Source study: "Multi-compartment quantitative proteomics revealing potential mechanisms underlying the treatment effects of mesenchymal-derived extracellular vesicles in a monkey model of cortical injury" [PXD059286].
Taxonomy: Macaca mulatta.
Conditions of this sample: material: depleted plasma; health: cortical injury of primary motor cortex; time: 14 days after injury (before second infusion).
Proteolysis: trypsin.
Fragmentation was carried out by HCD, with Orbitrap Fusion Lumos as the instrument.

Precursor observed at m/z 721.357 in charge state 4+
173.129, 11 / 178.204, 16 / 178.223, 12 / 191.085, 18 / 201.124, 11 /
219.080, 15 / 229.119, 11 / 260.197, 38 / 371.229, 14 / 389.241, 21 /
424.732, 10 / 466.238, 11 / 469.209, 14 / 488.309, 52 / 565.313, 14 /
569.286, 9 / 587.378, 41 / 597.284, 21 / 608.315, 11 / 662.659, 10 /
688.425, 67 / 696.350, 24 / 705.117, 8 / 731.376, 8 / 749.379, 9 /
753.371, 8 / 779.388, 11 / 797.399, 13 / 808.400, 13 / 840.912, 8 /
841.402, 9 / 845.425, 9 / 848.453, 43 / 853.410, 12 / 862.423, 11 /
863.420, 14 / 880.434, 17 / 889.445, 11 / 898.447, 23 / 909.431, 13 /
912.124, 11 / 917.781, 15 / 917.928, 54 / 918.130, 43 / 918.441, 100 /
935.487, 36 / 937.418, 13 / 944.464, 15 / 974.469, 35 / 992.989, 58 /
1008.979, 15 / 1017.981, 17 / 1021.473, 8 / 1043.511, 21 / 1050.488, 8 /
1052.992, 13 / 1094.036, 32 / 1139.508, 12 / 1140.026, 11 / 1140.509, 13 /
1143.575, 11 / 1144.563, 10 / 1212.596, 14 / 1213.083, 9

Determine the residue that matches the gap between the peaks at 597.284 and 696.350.
The two peaks differ by 99.066; this matches valine (V), residue mass 99.068.

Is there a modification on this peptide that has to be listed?
Yes, this peptide carries carbamidomethylation on C18.

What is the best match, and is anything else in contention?
MSLQHVTTPYFRDEELSC(cam)TVVELK, 0.99

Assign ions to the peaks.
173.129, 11 internal-SL-CO / 178.204, 16 ? / 178.223, 12 ? / 191.085, 18 a2 / 201.124, 11 internal-SL /
219.080, 15 b2 / 229.119, 11 internal-VE / 260.197, 38 y2 / 371.229, 14 y3-H2O / 389.241, 21 y3 /
424.732, 10 y7^2+ / 466.238, 11 ? / 469.209, 14 ? / 488.309, 52 y4 / 565.313, 14 ? /
569.286, 9 a5 / 587.378, 41 y5 / 597.284, 21 b5 / 608.315, 11 ? / 662.659, 10 ? /
688.425, 67 y6 / 696.350, 24 b6 / 705.117, 8 ? / 731.376, 8 b12^2+ / 749.379, 9 ? /
753.371, 8 ? / 779.388, 11 b7-H2O / 797.399, 13 b7 / 808.400, 13 y20^3+ / 840.912, 8 ? /
841.402, 9 ? / 845.425, 9 ? / 848.453, 43 y7 / 853.410, 12 b14^2+ / 862.423, 11 ? /
863.420, 14 ? / 880.434, 17 b8-H2O / 889.445, 11 ? / 898.447, 23 b8 / 909.431, 13 ? /
912.124, 11 ? / 917.781, 15 ? / 917.928, 54 b15^2+ / 918.130, 43 ? / 918.441, 100 ? /
935.487, 36 y8 / 937.418, 13 ? / 944.464, 15 y15^2+ / 974.469, 35 b16^2+ / 992.989, 58 y16^2+ /
1008.979, 15 b17-H2O^2+ / 1017.981, 17 b17^2+ / 1021.473, 8 ? / 1043.511, 21 y17^2+ / 1050.488, 8 ? /
1052.992, 13 ? / 1094.036, 32 y18^2+ / 1139.508, 12 b19-H2O^2+ / 1140.026, 11 ? / 1140.509, 13 ? /
1143.575, 11 y19^2+ / 1144.563, 10 ? / 1212.596, 14 ? / 1213.083, 9 ?

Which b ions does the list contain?
b2, b5, b6, b7, b8, b12, b14, b15, b16 and b17.

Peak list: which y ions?
y2, y3, y4, y5, y6, y7, y8, y15, y16, y17, y18, y19 and y20.

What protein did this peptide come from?
Serpin domain-containing protein (EGK_18506, A0A5K1UMZ5), residues 269 to 292; the same sequence is also encoded elsewhere (other genes: 1).

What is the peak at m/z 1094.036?
The peak at m/z 1094.036 comes from y18^2+, that is, the last 18 residues (TTPYFRDEELSCTVVELK), charge 2+.